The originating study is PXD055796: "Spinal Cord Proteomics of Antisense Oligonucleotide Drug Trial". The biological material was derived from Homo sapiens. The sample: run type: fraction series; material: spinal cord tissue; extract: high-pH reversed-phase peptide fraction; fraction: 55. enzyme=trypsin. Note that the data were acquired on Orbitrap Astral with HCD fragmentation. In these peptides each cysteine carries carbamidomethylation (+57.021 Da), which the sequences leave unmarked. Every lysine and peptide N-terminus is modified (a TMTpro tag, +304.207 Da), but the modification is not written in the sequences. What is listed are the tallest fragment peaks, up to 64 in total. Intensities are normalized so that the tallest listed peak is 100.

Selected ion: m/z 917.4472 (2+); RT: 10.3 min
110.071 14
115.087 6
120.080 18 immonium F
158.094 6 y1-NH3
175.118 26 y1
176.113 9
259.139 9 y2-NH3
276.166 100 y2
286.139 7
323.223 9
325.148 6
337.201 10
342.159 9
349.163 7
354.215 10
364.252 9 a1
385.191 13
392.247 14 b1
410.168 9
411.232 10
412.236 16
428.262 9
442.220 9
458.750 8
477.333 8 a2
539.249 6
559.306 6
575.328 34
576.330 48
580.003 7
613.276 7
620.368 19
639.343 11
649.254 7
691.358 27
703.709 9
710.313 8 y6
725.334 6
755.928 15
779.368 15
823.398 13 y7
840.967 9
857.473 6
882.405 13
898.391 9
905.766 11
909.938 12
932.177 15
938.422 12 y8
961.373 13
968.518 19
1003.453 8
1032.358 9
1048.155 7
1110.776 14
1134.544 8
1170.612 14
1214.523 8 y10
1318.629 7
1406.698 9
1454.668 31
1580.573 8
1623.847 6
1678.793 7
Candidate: SIDFEDITSMDTR
Est. probability: 99%
Formula: C71[13C]7H125N17[15N]2O29S | Intensity explained: 28% | Cleavages seen: 7 of 12 | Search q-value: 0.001 | Protein match: Transient receptor potential cation channel subfamily M member 3 (TRPM3, Q9HCF6) | Species: Homo sapiens | Neutral mass: 1832.880 Da